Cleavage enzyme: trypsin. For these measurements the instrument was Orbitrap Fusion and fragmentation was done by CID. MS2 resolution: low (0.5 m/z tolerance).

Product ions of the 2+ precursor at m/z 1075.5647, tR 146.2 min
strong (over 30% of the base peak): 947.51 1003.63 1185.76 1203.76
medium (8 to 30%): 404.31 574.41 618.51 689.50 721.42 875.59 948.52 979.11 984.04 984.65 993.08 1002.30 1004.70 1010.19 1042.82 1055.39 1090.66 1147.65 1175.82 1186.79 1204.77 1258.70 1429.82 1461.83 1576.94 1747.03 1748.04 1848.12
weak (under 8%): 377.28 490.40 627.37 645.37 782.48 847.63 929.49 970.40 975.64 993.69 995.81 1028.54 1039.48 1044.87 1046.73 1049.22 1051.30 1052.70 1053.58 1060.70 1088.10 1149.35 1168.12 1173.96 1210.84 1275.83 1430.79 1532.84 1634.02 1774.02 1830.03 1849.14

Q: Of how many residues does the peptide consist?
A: A total of 16 residues.

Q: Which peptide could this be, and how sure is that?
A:
* (+229.16)-FIQAWQSLPEFGITHF 0.99

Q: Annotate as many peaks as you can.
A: 404.31 y3 | 574.41 y5 | 721.42 y6 | 947.51 y8 | 1060.70 y9 | 1147.65 y10 | 1275.83 y11 | 1461.83 y12 | 1532.84 y13 | 1774.02 y15 | 377.28 b1 | 490.40 b2 | 618.51 b3 | 689.50 b4 | 875.59 b5 | 1003.63 b6 | 1090.66 b7 | 1203.76 b8 | 1429.82 b10 | 1576.94 b11 | 1634.02 b12 | 1747.03 b13 | 1848.12 b14 | 993.08 b15(2+) | 929.49 y8-18 | 1258.70 y11-17 | 1185.76 b8-18 | 1830.03 b14-18 | 847.63 a5 | 975.64 a6 | 948.52 y8 13C | 1004.70 b6 13C | 1186.79 b8-18 13C | 1204.77 b8 13C | 1430.79 b10 13C | 1748.04 b13 13C | 1849.14 b14 13C

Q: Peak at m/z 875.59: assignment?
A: The m/z 875.59 peak is b5, meaning the first 5 residues (FIQAW), charge 1+.